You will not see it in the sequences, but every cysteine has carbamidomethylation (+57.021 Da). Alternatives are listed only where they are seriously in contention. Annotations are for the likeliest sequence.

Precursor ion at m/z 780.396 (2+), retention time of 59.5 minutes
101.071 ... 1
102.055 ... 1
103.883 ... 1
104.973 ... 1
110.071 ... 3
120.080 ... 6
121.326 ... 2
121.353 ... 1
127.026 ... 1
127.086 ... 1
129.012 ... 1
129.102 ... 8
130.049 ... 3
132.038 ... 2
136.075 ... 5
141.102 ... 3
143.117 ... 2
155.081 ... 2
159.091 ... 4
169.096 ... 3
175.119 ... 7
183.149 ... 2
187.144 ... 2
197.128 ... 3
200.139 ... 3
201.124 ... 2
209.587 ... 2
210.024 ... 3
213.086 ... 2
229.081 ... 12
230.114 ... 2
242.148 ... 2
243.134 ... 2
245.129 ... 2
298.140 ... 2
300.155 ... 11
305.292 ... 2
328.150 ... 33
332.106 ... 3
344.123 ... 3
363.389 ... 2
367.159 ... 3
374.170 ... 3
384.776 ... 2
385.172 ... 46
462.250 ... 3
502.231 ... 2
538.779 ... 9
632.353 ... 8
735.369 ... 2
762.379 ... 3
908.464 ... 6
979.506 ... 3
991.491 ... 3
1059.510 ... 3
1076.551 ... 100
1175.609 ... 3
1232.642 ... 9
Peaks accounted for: 175.119 [y1 +R], 462.250 [y3 +WT], 632.353 [y5 +GI], 908.464 [y7 +EF], 979.506 [y8 +A], 1076.551 [y9 +P], 538.779 [y9^2], 1175.609 [y10 +V], 1232.642 [y11 +G], 229.081 [b2 +(fo)-AE], 328.150 [b3 +V], 385.172 [b4 +G], 367.159 [b4-H2O], 300.155 [a3], 141.102 [internal PA-CO], 169.096 [internal PA], 197.128 [internal VP], 298.140 [internal PAE], 502.231 [internal PAEFG], 102.055 [immonium E], 120.080 [immonium F], 159.091 [immonium W]
Interpretation: (fo)-AEVGVPAEFGIWTR (high, 90%)
Chemical formula: C72H106N18O21; Share of listed intensity explained: 77%; Bonds covered: 9 of 13; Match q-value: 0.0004; Source protein: Filamin-A (Flna, Q8BTM8); Taxon: Mus musculus; Stretches of unproven order: A1-E2, E8-F9, G10-I11, W12-T13

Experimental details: This sample is of Mus musculus origin. Experimental condition: material: keratinocytes; genotype: Cre-inducible TurboID-MAP3K1 transgenic. Digest: trypsin. Instrument: Orbitrap Eclipse; fragmentation: HCD.